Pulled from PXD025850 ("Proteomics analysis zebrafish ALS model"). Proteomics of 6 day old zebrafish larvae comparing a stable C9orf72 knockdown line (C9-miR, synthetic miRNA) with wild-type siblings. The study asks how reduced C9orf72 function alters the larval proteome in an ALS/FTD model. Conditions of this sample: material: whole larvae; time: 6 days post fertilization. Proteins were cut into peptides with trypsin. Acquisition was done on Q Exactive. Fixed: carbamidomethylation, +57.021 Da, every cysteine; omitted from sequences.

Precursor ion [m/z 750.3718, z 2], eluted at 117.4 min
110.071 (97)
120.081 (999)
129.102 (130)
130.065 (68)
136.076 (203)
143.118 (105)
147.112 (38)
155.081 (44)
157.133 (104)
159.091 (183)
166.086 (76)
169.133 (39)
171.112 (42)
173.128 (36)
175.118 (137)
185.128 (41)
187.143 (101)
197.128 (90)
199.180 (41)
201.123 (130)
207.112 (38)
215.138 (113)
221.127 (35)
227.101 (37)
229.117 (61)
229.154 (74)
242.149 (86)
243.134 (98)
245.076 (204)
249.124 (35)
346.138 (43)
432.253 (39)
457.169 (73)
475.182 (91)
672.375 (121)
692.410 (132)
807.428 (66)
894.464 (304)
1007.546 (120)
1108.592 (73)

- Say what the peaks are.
  Imm-F 120.081 | int(AV-CO) 143.118 | int(AV) 171.112 | int(LS-CO) 173.128 | y1 175.118 | int(TL-CO) 187.143 | int(TL-H2O) 197.128 | int(LS) 201.123 | int(TL) 215.138 | int(FT-CO) 221.127 | b2 245.076 | int(FT) 249.124 | y4 432.253 | b4-H2O 475.182 | y6 692.410 | y7 807.428 | y8 894.464 | y9 1007.546 | y10 1108.592

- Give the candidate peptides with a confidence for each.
  EDFTLSDFISAVR
Certainty: near certain